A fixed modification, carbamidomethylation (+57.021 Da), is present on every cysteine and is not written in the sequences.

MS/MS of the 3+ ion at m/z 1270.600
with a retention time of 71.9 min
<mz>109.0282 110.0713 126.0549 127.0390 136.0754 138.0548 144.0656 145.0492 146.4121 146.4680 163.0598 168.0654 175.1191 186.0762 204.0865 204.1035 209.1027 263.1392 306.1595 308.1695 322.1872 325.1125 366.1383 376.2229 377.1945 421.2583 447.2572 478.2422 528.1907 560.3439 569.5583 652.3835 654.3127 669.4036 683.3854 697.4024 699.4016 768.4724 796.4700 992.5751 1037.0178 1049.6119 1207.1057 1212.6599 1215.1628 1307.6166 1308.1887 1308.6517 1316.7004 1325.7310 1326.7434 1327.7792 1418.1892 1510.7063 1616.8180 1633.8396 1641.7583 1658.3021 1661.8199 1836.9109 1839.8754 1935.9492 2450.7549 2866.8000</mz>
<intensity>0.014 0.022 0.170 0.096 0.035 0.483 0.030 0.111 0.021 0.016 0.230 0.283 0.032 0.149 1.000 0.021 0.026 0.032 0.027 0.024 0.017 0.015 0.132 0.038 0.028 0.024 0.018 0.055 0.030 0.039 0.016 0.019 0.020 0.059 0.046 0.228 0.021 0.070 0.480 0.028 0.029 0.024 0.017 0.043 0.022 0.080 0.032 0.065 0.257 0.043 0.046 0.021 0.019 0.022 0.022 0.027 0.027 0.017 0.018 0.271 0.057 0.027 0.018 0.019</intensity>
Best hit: VYIIAHVPVGYLPSSQN(+1378.48)ITAMR selected as M+2
Match confidence: good, 90%
Modified residues: an N-glycan of composition HexNAc2Hex6 on N17; Elemental formula: C163H263N31O70S; Monoisotopic mass: 3806.7694 Da; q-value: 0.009; Organism: Homo sapiens; Precursor neutral mass: 3808.778 Da (M+2 peak); Order taken from the database: V1-Y2, I4-A5, P8-G10, L12-I18
Peak identities:
ion	m/z
Imm-H	110.0713
Imm-Y	136.0754
HexNAc fragment	138.0548
HexNAc fragment	144.0656
HexNAc-2H2O	168.0654
y1	175.1191
HexNAc-H2O	186.0762
HexNAc	204.0865
int(AH)	209.1027
b2	263.1392
y2	306.1595
int(AHV)	308.1695
int(IAH)	322.1872
HexHexNAc	366.1383
b3	376.2229
y3	377.1945
int(IAHV)	421.2583
y4	478.2422
Hex2HexNAc	528.1907
b5	560.3439
a6	669.4036
b6	697.4024
a7	768.4724
b7	796.4700
b10	1049.6119
b11	1212.6599
Y0 2+	1215.1628
Y1 2+	1316.7004
y15-NH3	1616.8180
y15	1633.8396

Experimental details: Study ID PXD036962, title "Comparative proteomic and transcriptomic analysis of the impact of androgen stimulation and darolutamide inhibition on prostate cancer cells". Sample from Homo sapiens. Recorded for this sample: strain: VCaP; material: prostate cancer cell line. Digestion of the proteins employed trypsin. Fragmentation: HCD; instrument: Q Exactive Plus.